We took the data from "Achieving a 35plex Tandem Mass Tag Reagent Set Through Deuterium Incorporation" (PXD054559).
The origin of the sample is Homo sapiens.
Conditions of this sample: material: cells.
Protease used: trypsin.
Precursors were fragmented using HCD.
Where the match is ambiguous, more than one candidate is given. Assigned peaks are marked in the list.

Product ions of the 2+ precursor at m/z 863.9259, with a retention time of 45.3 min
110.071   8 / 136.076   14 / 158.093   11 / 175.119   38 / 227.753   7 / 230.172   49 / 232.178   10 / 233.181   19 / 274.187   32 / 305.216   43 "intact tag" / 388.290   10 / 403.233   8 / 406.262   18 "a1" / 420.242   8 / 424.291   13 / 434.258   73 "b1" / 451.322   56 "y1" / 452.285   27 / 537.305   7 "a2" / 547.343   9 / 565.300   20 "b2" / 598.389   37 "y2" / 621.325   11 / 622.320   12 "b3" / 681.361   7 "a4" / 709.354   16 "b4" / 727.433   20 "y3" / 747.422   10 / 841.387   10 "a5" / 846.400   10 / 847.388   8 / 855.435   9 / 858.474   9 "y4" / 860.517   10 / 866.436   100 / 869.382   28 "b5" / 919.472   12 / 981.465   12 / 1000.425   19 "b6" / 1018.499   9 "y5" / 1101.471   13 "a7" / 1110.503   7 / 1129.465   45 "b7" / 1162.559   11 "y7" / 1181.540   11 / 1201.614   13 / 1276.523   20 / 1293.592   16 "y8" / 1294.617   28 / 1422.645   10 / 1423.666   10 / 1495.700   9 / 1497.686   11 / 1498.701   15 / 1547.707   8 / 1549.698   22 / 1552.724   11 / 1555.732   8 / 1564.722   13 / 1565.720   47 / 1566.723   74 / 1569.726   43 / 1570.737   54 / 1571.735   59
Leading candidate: [+304.2071]-EMGSC[+57.0215]MEFK[+304.2071]
Match probability: 99%
Lower-ranked matches: none found
Mods: a TMTpro tag on the N-terminus, carbamidomethylation on C5 and a TMTpro tag on K9 | Elemental formula: C61[13C]14H121N13[15N]4O22S3 | Calculated mass: 1725.8385 Da | Precursor mass error: -0.7 ppm | Matched intensity: 34% | Bonds covered: 8 of 8 | Protein match: RNA-binding protein 6 (RBM6, P78332) | Location: 273-281 | Organism: Homo sapiens | Order not shown by the fragments: none